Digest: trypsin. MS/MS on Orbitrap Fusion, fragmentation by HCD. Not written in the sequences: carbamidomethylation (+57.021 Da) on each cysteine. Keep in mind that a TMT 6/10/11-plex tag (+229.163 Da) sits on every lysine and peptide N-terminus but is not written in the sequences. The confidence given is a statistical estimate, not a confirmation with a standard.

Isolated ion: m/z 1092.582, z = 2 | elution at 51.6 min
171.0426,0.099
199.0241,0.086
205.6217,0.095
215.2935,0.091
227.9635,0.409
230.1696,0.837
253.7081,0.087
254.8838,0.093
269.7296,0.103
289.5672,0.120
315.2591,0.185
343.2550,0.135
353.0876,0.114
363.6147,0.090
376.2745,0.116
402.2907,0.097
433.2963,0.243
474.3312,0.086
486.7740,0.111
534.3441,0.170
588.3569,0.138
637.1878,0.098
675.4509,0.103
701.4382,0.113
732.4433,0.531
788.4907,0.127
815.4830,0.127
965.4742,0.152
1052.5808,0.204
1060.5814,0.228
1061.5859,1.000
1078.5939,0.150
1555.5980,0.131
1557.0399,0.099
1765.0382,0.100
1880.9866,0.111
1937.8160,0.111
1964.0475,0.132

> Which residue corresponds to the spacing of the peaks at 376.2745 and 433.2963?
Gap 57.0218: glycine (G), residue mass 57.0215.

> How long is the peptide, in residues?
The peptide is 18 residues long.

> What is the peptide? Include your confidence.
LSTGLNGSM[+15.9949]SGTTPTTGK (very strong)

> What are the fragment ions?
230.1696 intact tag
732.4433 y5
433.2963 y2
1060.5814 y9-H2O
315.2591 a1
534.3441 y3
1078.5939 y9
588.3569 b4
343.2550 b1
815.4830 b6
376.2745 y1
701.4382 b5
402.2907 a2